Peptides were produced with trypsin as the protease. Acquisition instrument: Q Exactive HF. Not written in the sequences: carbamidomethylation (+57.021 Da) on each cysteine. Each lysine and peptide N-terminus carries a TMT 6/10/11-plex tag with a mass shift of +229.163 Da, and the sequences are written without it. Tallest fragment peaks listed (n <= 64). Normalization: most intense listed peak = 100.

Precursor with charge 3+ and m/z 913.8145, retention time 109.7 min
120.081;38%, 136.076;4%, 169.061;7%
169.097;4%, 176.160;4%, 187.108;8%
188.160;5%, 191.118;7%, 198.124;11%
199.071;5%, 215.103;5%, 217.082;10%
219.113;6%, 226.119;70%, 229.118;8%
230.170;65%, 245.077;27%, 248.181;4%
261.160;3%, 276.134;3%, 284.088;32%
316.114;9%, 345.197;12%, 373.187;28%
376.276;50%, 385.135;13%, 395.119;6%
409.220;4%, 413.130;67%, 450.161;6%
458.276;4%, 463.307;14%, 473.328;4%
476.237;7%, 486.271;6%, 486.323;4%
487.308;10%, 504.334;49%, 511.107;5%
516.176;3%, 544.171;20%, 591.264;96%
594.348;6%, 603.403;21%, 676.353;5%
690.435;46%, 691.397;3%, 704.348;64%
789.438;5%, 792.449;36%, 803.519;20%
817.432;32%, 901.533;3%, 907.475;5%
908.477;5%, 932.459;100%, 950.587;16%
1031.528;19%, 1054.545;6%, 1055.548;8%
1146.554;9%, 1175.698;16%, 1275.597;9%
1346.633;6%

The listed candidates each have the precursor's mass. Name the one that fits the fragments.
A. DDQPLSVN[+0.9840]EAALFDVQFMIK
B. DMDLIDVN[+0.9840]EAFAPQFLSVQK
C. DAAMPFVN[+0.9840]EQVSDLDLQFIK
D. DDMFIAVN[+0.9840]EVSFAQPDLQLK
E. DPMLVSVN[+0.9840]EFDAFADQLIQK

Select B (DMDLIDVN[+0.9840]EAFAPQFLSVQK). Matched b and y ions stand at 2 for A, 17 for B, 2 for C, 3 for D and 3 for E.

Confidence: 99%
Peak annotations:
m/z 376.276: y1
m/z 504.334: y2
m/z 603.403: y3
m/z 690.435: y4
m/z 803.519: y5
m/z 950.587: y6
m/z 1175.698: y8
m/z 345.197: b1
m/z 476.237: b2
m/z 591.264: b3
m/z 704.348: b4
m/z 817.432: b5
m/z 932.459: b6
m/z 1031.528: b7
m/z 1146.554: b8
m/z 1275.597: b9
m/z 1346.633: b10
m/z 486.323: y2-H2O
m/z 487.308: y2-NH3
m/z 676.353: a4
m/z 789.438: a5
m/z 169.097: int AP
m/z 187.108: int SV
m/z 191.118: int AF-CO
m/z 198.124: int PQ-CO
m/z 215.103: int DV
m/z 217.082: int N[+0.9840]E-CO
m/z 219.113: int AF
m/z 226.119: int PQ
m/z 229.118: int DL
m/z 245.077: int N[+0.9840]E
m/z 261.160: int FL
m/z 276.134: int QF
m/z 316.114: int N[+0.9840]EA
m/z 373.187: int PQF
m/z 486.271: int PQFL
m/z 120.081: immonium F
m/z 230.170: intact tag